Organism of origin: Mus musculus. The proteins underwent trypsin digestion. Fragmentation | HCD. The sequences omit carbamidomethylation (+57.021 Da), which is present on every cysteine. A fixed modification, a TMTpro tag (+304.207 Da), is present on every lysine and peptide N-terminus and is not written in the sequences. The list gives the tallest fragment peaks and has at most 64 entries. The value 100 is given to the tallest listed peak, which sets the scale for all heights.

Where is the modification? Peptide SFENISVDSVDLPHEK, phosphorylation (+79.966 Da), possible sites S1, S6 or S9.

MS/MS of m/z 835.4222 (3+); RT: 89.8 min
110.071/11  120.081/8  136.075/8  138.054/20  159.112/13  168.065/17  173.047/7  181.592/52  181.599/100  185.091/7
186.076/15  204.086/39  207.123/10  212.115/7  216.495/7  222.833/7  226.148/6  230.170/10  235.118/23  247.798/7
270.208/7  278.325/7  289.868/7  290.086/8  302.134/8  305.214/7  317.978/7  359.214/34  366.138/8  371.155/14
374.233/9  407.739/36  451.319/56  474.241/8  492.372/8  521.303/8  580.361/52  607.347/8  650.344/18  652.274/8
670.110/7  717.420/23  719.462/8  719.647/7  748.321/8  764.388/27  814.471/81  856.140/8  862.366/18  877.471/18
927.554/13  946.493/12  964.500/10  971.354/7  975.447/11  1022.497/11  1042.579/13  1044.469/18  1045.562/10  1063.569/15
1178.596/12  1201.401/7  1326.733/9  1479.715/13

The modification is on S1: S[+79.9663]FENISVDSVDLPHEK. The evidence from b3 at 748.321, b4 at 862.366 and b5 at 975.447 fits S1 and not S6. b3 at 748.321, b4 at 862.366 and b5 at 975.447 will fit S1 but will not fit S9.

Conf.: 0.99
Fragment annotation:
451.32  y1
580.36  y2
717.42  y3
359.21  y3++
814.47  y4
407.74  y4++
927.55  y5
1042.58  y6
748.32  b3
862.37  b4
975.45  b5
521.30  b2-H3PO4
650.34  b3-H3PO4
764.39  b4-H3PO4
877.47  b5-H3PO4
964.50  b6-H3PO4
1044.47  b6-H2O
1063.57  b7-H3PO4
1178.60  b8-H3PO4
1479.72  b11-H3PO4
207.12  int(PH-CO)
235.12  int(PH)
302.13  int(SVD)
110.07  imm. H
120.08  imm. F
305.21  whole tag